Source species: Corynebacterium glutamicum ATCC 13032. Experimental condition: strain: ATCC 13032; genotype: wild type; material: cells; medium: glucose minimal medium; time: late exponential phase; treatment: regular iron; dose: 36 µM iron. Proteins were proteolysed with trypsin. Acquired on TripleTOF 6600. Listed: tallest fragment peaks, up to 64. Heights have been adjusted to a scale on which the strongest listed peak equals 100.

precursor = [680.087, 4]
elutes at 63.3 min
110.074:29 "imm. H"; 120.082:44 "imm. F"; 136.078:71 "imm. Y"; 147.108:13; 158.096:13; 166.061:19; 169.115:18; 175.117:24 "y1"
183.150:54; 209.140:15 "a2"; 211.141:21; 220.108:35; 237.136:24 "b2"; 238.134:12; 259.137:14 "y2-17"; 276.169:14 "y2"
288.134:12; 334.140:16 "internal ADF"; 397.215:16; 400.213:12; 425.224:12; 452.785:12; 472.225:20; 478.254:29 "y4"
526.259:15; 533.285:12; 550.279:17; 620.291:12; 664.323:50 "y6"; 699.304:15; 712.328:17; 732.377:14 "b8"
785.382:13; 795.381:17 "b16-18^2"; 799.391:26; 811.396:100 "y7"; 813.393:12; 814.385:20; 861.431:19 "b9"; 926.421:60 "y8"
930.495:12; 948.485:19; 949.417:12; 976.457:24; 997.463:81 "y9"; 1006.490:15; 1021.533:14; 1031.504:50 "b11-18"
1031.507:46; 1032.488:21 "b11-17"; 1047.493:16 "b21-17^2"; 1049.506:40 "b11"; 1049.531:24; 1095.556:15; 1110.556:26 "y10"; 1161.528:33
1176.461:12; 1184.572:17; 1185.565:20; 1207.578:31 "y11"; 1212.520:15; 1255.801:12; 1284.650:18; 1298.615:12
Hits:
- VHGGRAPGESTYANLPIADFGETTTR | 0.99
PTMs: none; Molecular formula: C117H181N35O40; Calculated mass: 2716.3205 Da; Backbone bonds with an ion: 13 of 25; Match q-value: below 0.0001; Protein: Homoserine dehydrogenase (hom, P08499); Order not fixed by the main ion series: V1-H2, G3-G8, S10-T11, Y12-L15, G21-E22